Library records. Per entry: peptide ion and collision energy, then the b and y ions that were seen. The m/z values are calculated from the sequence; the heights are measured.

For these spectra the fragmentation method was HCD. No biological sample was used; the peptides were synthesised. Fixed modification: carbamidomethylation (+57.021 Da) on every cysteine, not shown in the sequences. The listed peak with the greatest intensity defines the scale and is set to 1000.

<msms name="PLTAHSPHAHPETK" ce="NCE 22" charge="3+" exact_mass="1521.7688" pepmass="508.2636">
<x>656.8233 638.3151 713.3653 248.1605 211.1441 570.7809 606.2994 458.7354 525.2674 474.2558 410.2090 312.1918 688.8389 147.1128 383.2289 421.2194 456.7379 520.2878 607.3198 704.3726 341.6796</x>
<ab>1000 440 200 190 180 130 130 80 70 60 50 40 40 20 20 20 20 20 20 20 10</ab>
<ion>"y12++" "b12++" "y13++" "y2" "b2" "y10++" "y11++" "y8++" "b10++" "y4" "y7++" "b3" "b13++" "y1" "b4" "b8++" "b9++" "b5" "b6" "b7" "y6++"</ion>
</msms>

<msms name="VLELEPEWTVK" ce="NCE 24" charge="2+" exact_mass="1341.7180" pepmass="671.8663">
<x>759.4036 1130.5729 213.1598 1001.5302 342.2024 888.4462 584.3290 455.2864 622.3321 565.7900 380.2054 347.2289 147.1128 1243.6569 246.1812</x>
<ab>1000 830 530 520 390 390 260 150 140 80 70 60 50 50 20</ab>
<ion>"y6" "y9" "b2" "y8" "b3" "y7" "b5" "b4" "y10++" "y9++" "y6++" "y3" "y1" "y10" "y2"</ion>
</msms>

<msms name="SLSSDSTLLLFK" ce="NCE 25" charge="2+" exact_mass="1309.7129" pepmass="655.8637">
<x>1110.6041 201.1234 1023.5721 294.1812 936.5400 288.1554 821.5131 407.2653 520.3494 555.8057 147.1128 734.4811 633.4334 490.2144 612.3477 375.1874</x>
<ab>1000 820 250 190 180 170 150 140 90 80 70 70 50 30 20 10</ab>
<ion>"y10" "b2" "y9" "y2" "y8" "b3" "y7" "y3" "y4" "y10++" "y1" "y6" "y5" "b5" "y11++" "b4"</ion>
</msms>

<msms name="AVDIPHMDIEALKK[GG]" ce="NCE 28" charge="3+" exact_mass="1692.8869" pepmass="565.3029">
<x>762.3979 648.3425 171.1128 286.1397 704.8845 261.1557 573.3719 599.8161 1061.5659 389.2507 811.9322 702.4145 502.3347 930.5255 815.4985 879.4029 992.4870 1198.6249 1295.6776 399.2238 1121.5295</x>
<ab>1000 810 190 140 120 80 80 70 70 60 60 50 40 40 30 20 20 20 20 10 10</ab>
<ion>"y12++" "y10++" "b2" "b3" "y11++" "y1" "y4" "y9++" "y8" "y2" "y13++" "y5" "y3" "y7" "y6" "b8" "b9" "y9" "y10" "b4" "b10"</ion>
</msms>